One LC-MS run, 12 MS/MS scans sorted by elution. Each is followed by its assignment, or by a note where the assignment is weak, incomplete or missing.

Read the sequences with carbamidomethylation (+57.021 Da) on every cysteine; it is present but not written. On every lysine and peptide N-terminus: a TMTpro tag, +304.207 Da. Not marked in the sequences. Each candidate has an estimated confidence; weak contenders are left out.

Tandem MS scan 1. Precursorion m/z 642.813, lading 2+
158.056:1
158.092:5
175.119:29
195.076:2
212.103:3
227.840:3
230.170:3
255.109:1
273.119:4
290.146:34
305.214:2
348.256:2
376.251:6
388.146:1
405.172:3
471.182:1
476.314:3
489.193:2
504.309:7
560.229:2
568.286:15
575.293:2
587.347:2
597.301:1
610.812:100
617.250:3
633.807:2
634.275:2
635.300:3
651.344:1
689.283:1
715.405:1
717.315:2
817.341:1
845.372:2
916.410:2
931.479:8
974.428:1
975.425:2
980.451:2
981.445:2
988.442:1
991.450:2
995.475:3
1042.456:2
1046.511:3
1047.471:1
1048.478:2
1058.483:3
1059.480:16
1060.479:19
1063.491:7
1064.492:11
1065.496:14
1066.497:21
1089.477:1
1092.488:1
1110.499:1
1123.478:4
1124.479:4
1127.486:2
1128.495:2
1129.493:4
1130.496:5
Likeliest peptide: AQM[Oxidation]QTDDR - 0.99
Backbone bonds with an ion: 6 of 7
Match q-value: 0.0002
What each peak is: y1-NH3 = 158.092, y1 = 175.119, y2-NH3 = 273.119, y2 = 290.146, intact tag = 305.214, a1 = 348.256, b1 = 376.251, y3-NH3 = 388.146, y3 = 405.172, a2 = 476.314, y4-NH3 = 489.193, b2 = 504.309, b3-CH4SO = 587.347, p-CH4SO++ = 610.812, y5-NH3 = 617.250, p-H2O++ = 633.807, y5 = 634.275, b3 = 651.344, b4-CH4SO = 715.405, y6-CH4SO = 717.315, y7-CH4SO = 845.372, b6-CH4SO = 931.479, b6 = 995.475, b7-CH4SO = 1046.511, b7-H2O = 1092.488, b7 = 1110.499

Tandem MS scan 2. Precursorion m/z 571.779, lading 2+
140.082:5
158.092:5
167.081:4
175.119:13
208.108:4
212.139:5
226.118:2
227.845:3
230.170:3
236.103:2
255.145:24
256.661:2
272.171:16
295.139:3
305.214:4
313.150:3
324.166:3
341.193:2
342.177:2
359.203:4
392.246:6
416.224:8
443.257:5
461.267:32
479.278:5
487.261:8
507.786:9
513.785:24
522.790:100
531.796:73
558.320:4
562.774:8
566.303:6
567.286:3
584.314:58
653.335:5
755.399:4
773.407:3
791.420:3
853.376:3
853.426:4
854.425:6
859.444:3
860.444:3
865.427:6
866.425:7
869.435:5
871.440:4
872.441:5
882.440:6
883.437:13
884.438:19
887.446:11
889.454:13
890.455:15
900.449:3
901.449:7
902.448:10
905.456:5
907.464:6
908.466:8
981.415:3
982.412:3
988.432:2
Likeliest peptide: SS[Phospho]PAGSPR - 0.99
Backbone bonds with an ion: 7 of 7
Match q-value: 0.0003
What each peak is: y1-NH3 = 158.092, y1 = 175.119, int. PAG = 226.118, y2-NH3 = 255.145, y2 = 272.171, intact tag = 305.214, int. PAGS = 313.150, y3-H2O = 341.193, y3-NH3 = 342.177, y3 = 359.203, b1 = 392.246, y4 = 416.224, b2-H3PO4 = 461.267, y5 = 487.261, p-H3PO4++ = 522.790, b3-H3PO4 = 558.320, p-H2O++ = 562.774, y6-H2O = 566.303, y6-NH3 = 567.286, y6 = 584.314, y7-H3PO4 = 653.335, b6-H3PO4 = 773.407, b6-H2O = 853.376

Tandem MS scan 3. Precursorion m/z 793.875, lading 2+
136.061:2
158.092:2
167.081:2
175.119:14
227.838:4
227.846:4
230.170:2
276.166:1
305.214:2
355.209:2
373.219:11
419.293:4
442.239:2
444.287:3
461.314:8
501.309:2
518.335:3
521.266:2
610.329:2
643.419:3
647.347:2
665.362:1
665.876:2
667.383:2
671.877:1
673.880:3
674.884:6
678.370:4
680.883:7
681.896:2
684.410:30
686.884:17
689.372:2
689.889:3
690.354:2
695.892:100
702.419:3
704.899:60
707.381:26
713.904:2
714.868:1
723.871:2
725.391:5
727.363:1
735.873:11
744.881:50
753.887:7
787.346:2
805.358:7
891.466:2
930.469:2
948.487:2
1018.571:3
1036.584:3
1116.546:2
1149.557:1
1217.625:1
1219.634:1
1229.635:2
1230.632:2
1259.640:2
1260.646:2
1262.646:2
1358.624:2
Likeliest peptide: RGPS[Phospho]PPAS[Phospho]PTR - 0.98
Backbone bonds with an ion: 6 of 10
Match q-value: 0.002
What each peak is: y1-NH3 = 158.092, y1 = 175.119, y2 = 276.166, intact tag = 305.214, y3-H2O = 355.209, y3 = 373.219, y4-H3PO4 = 442.239, b1 = 461.314, b2-NH3 = 501.309, b2 = 518.335, y6-H3PO4 = 610.329, b4-H3PO4 = 684.410, y7-H3PO4 = 707.381, p-H3PO4++ = 744.881, y7-H2O = 787.346, y7 = 805.358, b8-H3PO4 = 1116.546

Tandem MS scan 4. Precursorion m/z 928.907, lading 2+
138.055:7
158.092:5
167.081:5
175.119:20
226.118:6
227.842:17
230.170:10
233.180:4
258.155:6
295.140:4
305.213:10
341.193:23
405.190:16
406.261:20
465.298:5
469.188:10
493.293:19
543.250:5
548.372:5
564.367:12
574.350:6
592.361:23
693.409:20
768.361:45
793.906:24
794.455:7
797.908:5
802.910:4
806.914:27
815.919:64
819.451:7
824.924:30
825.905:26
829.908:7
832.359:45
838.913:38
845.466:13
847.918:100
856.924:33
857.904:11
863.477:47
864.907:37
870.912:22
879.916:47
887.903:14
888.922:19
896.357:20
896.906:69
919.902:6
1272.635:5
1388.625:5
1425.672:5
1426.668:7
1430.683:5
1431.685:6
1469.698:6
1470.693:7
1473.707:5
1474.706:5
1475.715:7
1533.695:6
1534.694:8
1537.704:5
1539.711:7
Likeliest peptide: TSVTTS[Phospho]PQSDM[Oxidation]M[Oxidation]R - 0.98
Backbone bonds with an ion: 8 of 12
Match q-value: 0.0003
What each peak is: y1-NH3 = 158.092, y1 = 175.119, y2-CH4SO = 258.155, intact tag = 305.213, y3-CH4SO = 405.190, b1 = 406.261, a2 = 465.298, y3 = 469.188, b2 = 493.293, a3 = 564.367, b3-H2O = 574.350, b3 = 592.361, b4 = 693.409, b5 = 794.455, y7-CH4SO = 832.359, b6-H3PO4 = 863.477, p-H3PO4++ = 879.916, y7 = 896.357, p-CH4SO++ = 896.906, p-H2O++ = 919.902, b10 = 1388.625

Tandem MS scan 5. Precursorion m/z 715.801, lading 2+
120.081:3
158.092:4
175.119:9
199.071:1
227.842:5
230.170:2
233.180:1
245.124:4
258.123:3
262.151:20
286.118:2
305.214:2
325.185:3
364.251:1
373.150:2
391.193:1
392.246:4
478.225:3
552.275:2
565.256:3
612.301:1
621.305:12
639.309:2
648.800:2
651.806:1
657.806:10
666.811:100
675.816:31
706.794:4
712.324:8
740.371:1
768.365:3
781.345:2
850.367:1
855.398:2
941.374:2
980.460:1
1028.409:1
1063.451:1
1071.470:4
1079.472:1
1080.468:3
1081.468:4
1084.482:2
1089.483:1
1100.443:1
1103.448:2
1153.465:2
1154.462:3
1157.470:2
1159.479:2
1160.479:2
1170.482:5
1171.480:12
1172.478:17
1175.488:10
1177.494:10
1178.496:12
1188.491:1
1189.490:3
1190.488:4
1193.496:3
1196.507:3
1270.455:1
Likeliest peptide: SCS[Phospho]FSSESR - 0.99
Backbone bonds with an ion: 8 of 8
What each peak is: imm F = 120.081, y1-NH3 = 158.092, y1 = 175.119, y2-NH3 = 245.124, y2 = 262.151, intact tag = 305.214, a1 = 364.251, y3 = 391.193, b1 = 392.246, y4 = 478.225, b2 = 552.275, y5 = 565.256, p-H3PO4++ = 666.811, p-H2O++ = 706.794, y6 = 712.324, b4-H3PO4 = 768.365, y7-H3PO4 = 781.345, b5-H3PO4 = 855.398, y8-H3PO4 = 941.374, b7-H3PO4 = 1071.470

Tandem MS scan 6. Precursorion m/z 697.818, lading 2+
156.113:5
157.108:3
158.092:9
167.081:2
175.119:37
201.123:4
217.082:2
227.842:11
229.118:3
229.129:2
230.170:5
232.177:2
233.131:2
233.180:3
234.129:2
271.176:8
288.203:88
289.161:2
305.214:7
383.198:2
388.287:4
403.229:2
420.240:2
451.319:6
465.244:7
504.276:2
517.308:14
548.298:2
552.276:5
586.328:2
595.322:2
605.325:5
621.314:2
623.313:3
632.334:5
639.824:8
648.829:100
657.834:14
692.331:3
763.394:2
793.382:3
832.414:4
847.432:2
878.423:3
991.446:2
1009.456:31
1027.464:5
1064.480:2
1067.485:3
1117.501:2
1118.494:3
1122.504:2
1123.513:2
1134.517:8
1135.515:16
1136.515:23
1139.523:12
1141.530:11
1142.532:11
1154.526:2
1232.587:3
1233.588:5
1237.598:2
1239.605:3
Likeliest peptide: CSAS[Phospho]TTDLR - 0.98
Backbone bonds with an ion: 8 of 8
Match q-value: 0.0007
What each peak is: y1-H2O = 157.108, y1-NH3 = 158.092, y1 = 175.119, int. DL-CO = 201.123, int. TD = 217.082, int. DL = 229.118, y2-NH3 = 271.176, y2 = 288.203, intact tag = 305.214, y3 = 403.229, b1 = 465.244, y4 = 504.276, b2 = 552.276, a3 = 595.322, y5 = 605.325, b3 = 623.313, p-H3PO4++ = 648.829, b4-H3PO4 = 692.331, b5-H3PO4 = 793.382, y8-H3PO4 = 832.414, b7-H3PO4 = 1009.456

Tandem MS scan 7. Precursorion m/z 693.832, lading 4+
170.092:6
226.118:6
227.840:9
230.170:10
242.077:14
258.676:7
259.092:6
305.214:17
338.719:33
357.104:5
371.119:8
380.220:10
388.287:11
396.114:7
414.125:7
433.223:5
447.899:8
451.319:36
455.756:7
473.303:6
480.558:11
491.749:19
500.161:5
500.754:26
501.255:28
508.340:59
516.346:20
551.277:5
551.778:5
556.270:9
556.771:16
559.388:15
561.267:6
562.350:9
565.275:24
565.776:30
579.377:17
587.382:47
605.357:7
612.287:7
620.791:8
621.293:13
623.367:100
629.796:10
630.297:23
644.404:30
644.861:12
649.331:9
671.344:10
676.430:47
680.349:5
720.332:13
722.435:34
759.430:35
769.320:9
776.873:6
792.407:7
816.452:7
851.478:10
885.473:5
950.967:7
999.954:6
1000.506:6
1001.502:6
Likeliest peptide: RSRPTS[Phospho]EGS[Phospho]DIESTEPQK - 0.35 or RS[Phospho]RPTS[Phospho]EGSDIESTEPQK - 0.20 or RS[Phospho]RPTSEGS[Phospho]DIESTEPQK - 0.10 or RSRPT[Phospho]S[Phospho]EGSDIESTEPQK - 0.10
The doubt is over which residue is modified.
What each peak is (top candidate): intact tag = 305.214, y3++ = 338.719, y1 = 451.319, y2-NH3 = 562.350, y2 = 579.377, y3 = 676.430, b10-H3PO4++ = 720.332, b10++ = 769.320, b11-H3PO4++ = 776.873, b15-H3PO4++ = 999.954

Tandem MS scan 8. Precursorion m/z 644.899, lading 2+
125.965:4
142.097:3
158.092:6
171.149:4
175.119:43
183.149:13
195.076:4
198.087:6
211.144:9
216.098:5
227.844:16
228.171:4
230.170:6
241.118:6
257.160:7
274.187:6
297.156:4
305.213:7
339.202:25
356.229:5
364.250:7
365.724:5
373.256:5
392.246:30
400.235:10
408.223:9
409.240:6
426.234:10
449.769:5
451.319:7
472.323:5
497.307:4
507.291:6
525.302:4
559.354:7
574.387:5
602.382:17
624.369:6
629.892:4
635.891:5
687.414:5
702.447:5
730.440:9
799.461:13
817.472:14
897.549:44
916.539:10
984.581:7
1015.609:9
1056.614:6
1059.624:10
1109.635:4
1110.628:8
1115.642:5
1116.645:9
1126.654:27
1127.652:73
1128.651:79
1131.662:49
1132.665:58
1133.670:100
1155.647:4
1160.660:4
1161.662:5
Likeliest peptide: SPLQSVVVR - 0.99
Backbone bonds with an ion: 7 of 8
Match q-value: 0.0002
What each peak is: y1-NH3 = 158.092, y1 = 175.119, y2-NH3 = 257.160, y2 = 274.187, intact tag = 305.213, int. PLQ = 339.202, y3-NH3 = 356.229, a1 = 364.250, y3 = 373.256, b1 = 392.246, int. PLQS = 426.234, y4 = 472.323, int. PLQSV = 525.302, y5 = 559.354, a3 = 574.387, b3 = 602.382, int. PLQSVV = 624.369, p-H2O++ = 635.891, y6 = 687.414, a4 = 702.447, b4 = 730.440, b5-H2O = 799.461, b5 = 817.472, y8 = 897.549, b6 = 916.539, b7 = 1015.609

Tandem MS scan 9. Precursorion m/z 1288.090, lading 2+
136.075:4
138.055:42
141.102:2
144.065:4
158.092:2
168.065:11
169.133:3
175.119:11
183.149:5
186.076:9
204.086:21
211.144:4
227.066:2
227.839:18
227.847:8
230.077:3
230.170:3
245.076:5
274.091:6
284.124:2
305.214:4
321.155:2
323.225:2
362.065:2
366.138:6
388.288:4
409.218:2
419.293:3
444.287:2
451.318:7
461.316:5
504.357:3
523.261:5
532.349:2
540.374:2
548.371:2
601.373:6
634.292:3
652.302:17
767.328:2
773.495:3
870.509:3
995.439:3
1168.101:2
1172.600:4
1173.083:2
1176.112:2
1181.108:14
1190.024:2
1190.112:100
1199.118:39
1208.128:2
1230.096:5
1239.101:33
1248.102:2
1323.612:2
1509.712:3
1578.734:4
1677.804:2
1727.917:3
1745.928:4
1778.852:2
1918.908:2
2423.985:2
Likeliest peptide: RAS[Phospho]TVS[Phospho]SVTQVEVDENAYR - 0.85 or RAS[Phospho]TVSS[Phospho]VTQVEVDENAYR - 0.05
The doubt is over which residue is modified.
Backbone bonds with an ion: 10 of 18
What each peak is (top candidate): imm Y = 136.075, y1-NH3 = 158.092, y1 = 175.119, intact tag = 305.214, y2-NH3 = 321.155, y3 = 409.218, b1 = 461.316, a2 = 504.357, y4 = 523.261, b2 = 532.349, b3-H3PO4 = 601.373, y5-H2O = 634.292, y5 = 652.302, y6 = 767.328, y8 = 995.439, p-H3PO4++ = 1239.101, y11 = 1323.612, y13 = 1509.712, y14-H3PO4 = 1578.734, y15-H3PO4 = 1677.804, y16-H3PO4 = 1778.852

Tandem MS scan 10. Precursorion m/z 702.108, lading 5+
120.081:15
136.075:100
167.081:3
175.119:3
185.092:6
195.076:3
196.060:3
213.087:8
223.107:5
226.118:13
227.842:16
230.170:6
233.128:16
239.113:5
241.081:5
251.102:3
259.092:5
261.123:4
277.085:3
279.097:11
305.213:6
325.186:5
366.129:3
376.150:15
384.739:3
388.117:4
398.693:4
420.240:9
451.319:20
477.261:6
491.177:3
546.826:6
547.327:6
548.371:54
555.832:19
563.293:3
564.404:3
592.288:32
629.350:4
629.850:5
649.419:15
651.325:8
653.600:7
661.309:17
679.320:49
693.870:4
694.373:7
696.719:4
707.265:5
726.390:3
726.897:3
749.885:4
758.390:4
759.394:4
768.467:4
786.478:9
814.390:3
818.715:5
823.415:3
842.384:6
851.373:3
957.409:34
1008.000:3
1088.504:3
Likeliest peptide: DGDSYDPYDFS[Phospho]DTEEEM[Oxidation]PQVHTPK - 0.55 or DGDSYDPYDFSDT[Phospho]EEEM[Oxidation]PQVHTPK - 0.20 or DGDSYDPY[Phospho]DFSDTEEEM[Oxidation]PQVHTPK - 0.20
The doubt is over which residue is modified.
What each peak is (top candidate): imm F = 120.081, imm Y = 136.075, int. DP-CO = 185.092, int. DP = 213.087, int. SY-CO = 223.107, int. PQ = 226.118, int. PY-CO = 233.128, int. HT = 239.113, int. EE-H2O = 241.081, int. SY = 251.102, int. EE = 259.092, int. PY = 261.123, int. EM[Oxidation] = 277.085, int. YD = 279.097, intact tag = 305.213, int. PQV = 325.186, int. DSY = 366.129, int. YDP = 376.150, y4-H2O++ = 384.739, b1 = 420.240, y1 = 451.319, b2 = 477.261, int. DPYD = 491.177, y7-H2O++ = 546.826, y7-H2O++ M+1 = 547.327, y2 = 548.371, y7++ = 555.832, int. PQVHT = 563.293, b3 = 592.288, y8++ = 629.350, y8++ M+1 = 629.850, y3 = 649.419, a4 = 651.325, b4-H2O = 661.309, b4 = 679.320, y9++ = 693.870, y9++ M+1 = 694.373, y10-CH4SO++ = 726.390, y10-CH4SO++ M+1 = 726.897, y10-NH3++ = 749.885, y10++ = 758.390, y4-H2O = 768.467, y4 = 786.478, a5 = 814.390, b5 = 842.384, b6 = 957.409

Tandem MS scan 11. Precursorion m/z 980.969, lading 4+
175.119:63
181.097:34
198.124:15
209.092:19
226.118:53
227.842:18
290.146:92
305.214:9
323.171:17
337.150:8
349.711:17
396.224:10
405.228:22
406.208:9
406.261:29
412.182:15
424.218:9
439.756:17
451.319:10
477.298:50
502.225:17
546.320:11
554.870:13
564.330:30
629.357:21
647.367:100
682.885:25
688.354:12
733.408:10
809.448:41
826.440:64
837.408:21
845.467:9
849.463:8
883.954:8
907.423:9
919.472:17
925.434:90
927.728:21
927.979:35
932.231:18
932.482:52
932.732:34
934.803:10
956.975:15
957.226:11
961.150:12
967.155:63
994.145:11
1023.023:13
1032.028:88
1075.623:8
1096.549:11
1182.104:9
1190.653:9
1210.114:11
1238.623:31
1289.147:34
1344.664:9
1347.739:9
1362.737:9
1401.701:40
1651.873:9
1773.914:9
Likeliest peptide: TAST[Phospho]PT[Phospho]PPQTGGGLEPQANGETPQVAVIVRPDDR - 0.65 or TAST[Phospho]PTPPQT[Phospho]GGGLEPQANGETPQVAVIVRPDDR - 0.25
The doubt is over which residue is modified.
What each peak is (top candidate): y1 = 175.119, y2 = 290.146, intact tag = 305.214, int. PPQ = 323.171, int. PQVA = 396.224, b1 = 406.261, int. PPQT = 424.218, b2 = 477.298, y4 = 502.225, b3-H2O = 546.320, b3 = 564.330, b4-H3PO4 = 647.367, y12++ = 682.885, y13++ = 733.408, y15++ = 826.440, b6-H3PO4 = 925.434, y19-NH3++ = 1023.023, y12-NH3 = 1347.739, y15 = 1651.873

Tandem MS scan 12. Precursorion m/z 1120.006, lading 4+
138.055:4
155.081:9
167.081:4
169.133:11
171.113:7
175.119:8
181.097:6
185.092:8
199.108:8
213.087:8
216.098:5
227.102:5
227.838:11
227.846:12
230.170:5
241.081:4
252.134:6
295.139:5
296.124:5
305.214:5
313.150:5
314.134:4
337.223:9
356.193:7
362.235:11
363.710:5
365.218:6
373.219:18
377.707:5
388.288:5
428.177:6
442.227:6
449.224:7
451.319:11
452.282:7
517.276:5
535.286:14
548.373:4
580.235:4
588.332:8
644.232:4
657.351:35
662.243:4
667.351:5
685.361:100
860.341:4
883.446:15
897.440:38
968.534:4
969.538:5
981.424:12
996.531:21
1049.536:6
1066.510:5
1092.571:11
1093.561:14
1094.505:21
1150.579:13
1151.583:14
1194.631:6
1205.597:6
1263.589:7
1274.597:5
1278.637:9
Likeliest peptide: GPES[Phospho]PELPTPSENSM[Oxidation]PPGLST[Phospho]PTASQEGAGPVPDPSQPTR - 0.25 or GPES[Phospho]PELPTPSENSM[Oxidation]PPGLSTPTAS[Phospho]QEGAGPVPDPSQPTR - 0.15 or GPES[Phospho]PELPTPSENS[Phospho]M[Oxidation]PPGLSTPTASQEGAGPVPDPSQPTR - 0.15 or GPES[Phospho]PELPTPSENSM[Oxidation]PPGLS[Phospho]TPTASQEGAGPVPDPSQPTR - 0.10
The doubt is over which residue is modified.
What each peak is (top candidate): int. PG = 155.081, int. PS-H2O = 167.081, int. GL = 171.113, y1 = 175.119, int. PT-H2O = 181.097, int. PS = 185.092, int. PT = 199.108, int. PD = 213.087, int. SQ = 216.098, int. PE = 227.102, int. PPG = 252.134, int. PSQ-H2O = 295.139, int. PSE-H2O = 296.124, intact tag = 305.214, int. PSQ = 313.150, int. PSE = 314.134, y3-NH3 = 356.193, b1 = 362.235, int. PPGL = 365.218, y3 = 373.219, int. PSEN = 428.177, y8++ = 449.224, b3 = 588.332, b4-H3PO4 = 657.351, int. PSENSM[Oxidation] = 662.243, y6-H2O = 667.351, y6 = 685.361, b6-H3PO4 = 883.446, y8 = 897.440, b6 = 981.424, b7-H3PO4 = 996.531, a7 = 1066.510, y10 = 1093.561, b7 = 1094.505, y11 = 1150.579, y11 M+1 = 1151.583, b9-H3PO4 = 1194.631, b9-H2O = 1274.597, y13 = 1278.637

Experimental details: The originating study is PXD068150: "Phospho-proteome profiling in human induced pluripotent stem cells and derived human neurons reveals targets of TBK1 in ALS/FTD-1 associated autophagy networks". The sample under study is from Homo sapiens. Conditions of this sample: method: TMTpro 18-plex, Orbitrap HCD MS2. Enzyme used for proteolysis: trypsin. Precursor fragmentation: HCD.